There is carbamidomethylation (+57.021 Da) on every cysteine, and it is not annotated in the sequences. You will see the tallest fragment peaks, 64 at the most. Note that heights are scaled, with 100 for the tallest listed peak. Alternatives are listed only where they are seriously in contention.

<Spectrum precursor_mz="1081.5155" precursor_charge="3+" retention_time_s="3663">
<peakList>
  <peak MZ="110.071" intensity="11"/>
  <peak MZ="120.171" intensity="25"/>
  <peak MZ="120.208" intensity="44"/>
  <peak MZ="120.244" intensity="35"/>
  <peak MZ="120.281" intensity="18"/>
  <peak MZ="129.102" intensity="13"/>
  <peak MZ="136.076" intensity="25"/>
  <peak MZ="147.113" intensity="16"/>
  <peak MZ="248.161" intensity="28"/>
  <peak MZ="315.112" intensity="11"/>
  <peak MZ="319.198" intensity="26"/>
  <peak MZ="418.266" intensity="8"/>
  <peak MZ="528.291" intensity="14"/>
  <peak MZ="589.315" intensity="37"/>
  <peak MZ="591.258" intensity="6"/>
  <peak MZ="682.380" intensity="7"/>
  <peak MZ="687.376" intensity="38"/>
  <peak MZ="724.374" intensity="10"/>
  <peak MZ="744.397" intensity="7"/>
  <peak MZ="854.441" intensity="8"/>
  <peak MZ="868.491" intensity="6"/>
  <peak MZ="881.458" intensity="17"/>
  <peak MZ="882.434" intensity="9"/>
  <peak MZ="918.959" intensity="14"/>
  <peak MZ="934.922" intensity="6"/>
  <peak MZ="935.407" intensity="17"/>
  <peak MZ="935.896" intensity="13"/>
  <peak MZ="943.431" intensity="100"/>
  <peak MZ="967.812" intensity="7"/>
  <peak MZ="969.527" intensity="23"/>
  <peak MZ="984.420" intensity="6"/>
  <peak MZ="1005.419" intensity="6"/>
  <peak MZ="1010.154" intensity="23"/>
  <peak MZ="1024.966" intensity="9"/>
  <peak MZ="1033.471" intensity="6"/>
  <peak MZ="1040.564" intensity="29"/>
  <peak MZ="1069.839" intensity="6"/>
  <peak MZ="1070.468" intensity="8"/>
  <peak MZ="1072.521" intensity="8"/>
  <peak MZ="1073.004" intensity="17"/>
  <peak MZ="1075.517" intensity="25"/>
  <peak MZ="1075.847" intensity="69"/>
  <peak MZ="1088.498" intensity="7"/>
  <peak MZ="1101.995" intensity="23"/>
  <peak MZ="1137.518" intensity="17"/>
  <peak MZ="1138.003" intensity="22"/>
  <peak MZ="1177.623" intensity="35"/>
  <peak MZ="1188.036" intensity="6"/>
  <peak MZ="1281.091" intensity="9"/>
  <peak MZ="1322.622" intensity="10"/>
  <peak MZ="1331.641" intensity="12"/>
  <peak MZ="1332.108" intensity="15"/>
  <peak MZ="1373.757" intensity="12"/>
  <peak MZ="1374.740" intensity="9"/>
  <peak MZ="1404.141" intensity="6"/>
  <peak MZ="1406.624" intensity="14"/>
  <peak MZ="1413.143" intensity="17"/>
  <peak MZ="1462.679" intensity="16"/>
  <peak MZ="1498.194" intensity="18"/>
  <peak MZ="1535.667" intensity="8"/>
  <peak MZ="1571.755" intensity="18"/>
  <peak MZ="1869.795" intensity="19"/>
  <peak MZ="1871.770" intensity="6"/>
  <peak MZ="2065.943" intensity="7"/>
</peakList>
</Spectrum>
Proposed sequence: VDEYGNVERQTDEYGNPVHATSVTYVATK
Match confidence: 90%
Elemental formula: C140H212N38O51
Precursor mass error: +2.6 ppm
Intensity explained: 59%
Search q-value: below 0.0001
Stretches of unproven order: V1-D2, E3-D12, Y14-G15, P17-V18, S22-V23, T24-Y25
Interpreted peaks: 1075.847 precursor-17(3+), 687.376 y13(2+), 589.315 y11(2+), 1177.623 y11, 1040.564 y10, 248.161 y2, 319.198 y3, 136.076 Imm-Y, 1075.517 precursor-18(3+), 1101.995 b19(2+), 969.527 y9, 1010.154 y27(3+), 1869.795 b16, 1498.194 b27(2+), 935.407 b16(2+), 1137.518 b20(2+), 1413.143 b25(2+), 1462.679 b26(2+), 147.113 y1, 1406.624 b12, 918.959 y17(2+), 129.102 y1-18, 1331.641 y24-17(2+), 1373.757 y13, 110.071 Imm-H, 1322.622 b24-18(2+), 1281.091 b23(2+), 418.266 y4, 1535.667 b13, 854.441 y16(2+), 744.397 y14(2+), 2065.943 b18, 682.380 y6, 1033.471 b18(2+), 1188.036 b21(2+), 1404.141 b25-18(2+), 868.491 y8

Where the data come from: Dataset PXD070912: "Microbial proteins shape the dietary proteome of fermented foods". Proteins were cut into peptides with trypsin. The instrument in this experiment was Orbitrap Exploris 480; ions were fragmented by HCD.